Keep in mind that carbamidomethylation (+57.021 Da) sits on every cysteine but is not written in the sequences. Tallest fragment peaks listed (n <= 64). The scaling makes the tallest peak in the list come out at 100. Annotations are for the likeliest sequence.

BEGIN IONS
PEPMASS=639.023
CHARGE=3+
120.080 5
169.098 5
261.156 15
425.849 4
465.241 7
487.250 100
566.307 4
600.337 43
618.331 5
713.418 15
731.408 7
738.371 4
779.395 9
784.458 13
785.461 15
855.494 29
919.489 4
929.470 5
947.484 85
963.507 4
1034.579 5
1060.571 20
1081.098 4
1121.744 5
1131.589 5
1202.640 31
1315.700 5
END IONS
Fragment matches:
  261.156 y2 +NK
  487.250 y4 +PE
  600.337 y5 +L
  713.418 y6 +I
  784.458 y7 +A
  855.494 y8 +A
  169.098 b2 +AP
  618.331 b7
  731.408 b8 +L
  947.484 b10 +SE
  1060.571 b11 +I
  1131.589 b12 +A
  1202.640 b13 +A
  929.470 b10-H2O
  919.489 a10
Sequence: APPPGPTLSEIAAILPENK
ID confidence: 0.99
Other contenders: -
PTMs: none | Formula: C87H143N21O27 | Bonds covered: 10 of 18 | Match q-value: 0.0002 | Protein: U5 small nuclear ribonucleoprotein 200 kDa helicase (LOC113499178, A0A7E5W540) | Precursor neutral mass: 1914.047 Da | Order not fixed by the main ion series: A1-P2, P3-T7, S9-E10, P16-E17, N18-K19

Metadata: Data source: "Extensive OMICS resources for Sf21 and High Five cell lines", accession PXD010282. Species listed for the study: Spodoptera frugiperda and Trichoplusia ni. Sample details: strain: High Five; material: cells; extract: tryptic peptides, high pH reversed-phase prefractionated; method: MaxQuant Andromeda peak list, HCD FTMS. Protease for the digest: trypsin. The software merged each recognised isotope cluster into one peak at charge 1.